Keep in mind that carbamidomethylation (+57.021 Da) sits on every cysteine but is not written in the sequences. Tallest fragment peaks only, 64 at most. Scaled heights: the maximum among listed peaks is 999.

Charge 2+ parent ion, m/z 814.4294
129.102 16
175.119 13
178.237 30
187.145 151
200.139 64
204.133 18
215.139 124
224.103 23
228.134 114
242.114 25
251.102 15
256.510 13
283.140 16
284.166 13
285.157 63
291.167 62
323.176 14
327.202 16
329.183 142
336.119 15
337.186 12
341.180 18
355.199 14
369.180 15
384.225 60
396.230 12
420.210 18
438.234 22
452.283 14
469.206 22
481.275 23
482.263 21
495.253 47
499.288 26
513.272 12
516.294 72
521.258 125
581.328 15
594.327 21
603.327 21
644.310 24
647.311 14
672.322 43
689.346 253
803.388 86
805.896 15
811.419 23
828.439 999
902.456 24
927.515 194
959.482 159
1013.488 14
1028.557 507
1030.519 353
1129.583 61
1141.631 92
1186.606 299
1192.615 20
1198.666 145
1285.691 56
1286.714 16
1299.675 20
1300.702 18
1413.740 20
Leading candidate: STGPSGLTVPQSPMLR, 0.99
Modifications: none
Molecular formula: C69H118N20O23S
Calculated mass: 1626.8399 Da
Cleavages seen: 9 of 15
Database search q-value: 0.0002
From protein: Targeting protein for Xklp2-like (LOC113491904, A0A7E5V9E8)
Organism: Trichoplusia ni
Neutral mass: 1626.844 Da
Matched peaks:
129.102 16 ?
175.119 13 y1
178.237 30 ?
187.145 151 int(LT-CO)
200.139 64 ?
204.133 18 ?
215.139 124 int(LT)
224.103 23 int(GPS-H2O)
228.134 114 ?
242.114 25 int(GPS)
251.102 15 ?
256.510 13 ?
283.140 16 ?
284.166 13 ?
285.157 63 ?
291.167 62 ?
323.176 14 ?
327.202 16 ?
329.183 142 ?
336.119 15 ?
337.186 12 ?
341.180 18 ?
355.199 14 int(PSGL)
369.180 15 ?
384.225 60 ?
396.230 12 ?
420.210 18 ?
438.234 22 ?
452.283 14 ?
469.206 22 b6-H2O
481.275 23 ?
482.263 21 ?
495.253 47 ?
499.288 26 ?
513.272 12 ?
516.294 72 y4
521.258 125 ?
581.328 15 ?
594.327 21 ?
603.327 21 y5
644.310 24 ?
647.311 14 ?
672.322 43 ?
689.346 253 ?
803.388 86 ?
805.896 15 ?
811.419 23 y7-NH3
828.439 999 y7
902.456 24 ?
927.515 194 y8
959.482 159 ?
1013.488 14 ?
1028.557 507 y9
1030.519 353 ?
1129.583 61 ?
1141.631 92 y10
1186.606 299 ?
1192.615 20 ?
1198.666 145 y11
1285.691 56 y12
1286.714 16 ?
1299.675 20 ?
1300.702 18 ?
1413.740 20 ?

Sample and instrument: The study's record names Spodoptera frugiperda and Trichoplusia ni. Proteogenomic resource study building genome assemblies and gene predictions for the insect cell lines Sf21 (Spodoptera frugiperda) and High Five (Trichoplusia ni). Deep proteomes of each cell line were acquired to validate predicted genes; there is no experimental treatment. Experimental condition: strain: High Five; material: cells; extract: tryptic peptides, high pH reversed-phase prefractionated; method: MaxQuant Andromeda peak list, HCD FTMS. Peptides were generated by digestion with trypsin. Fragment peaks have been charge-reduced to 1+ wherever their charge could be determined.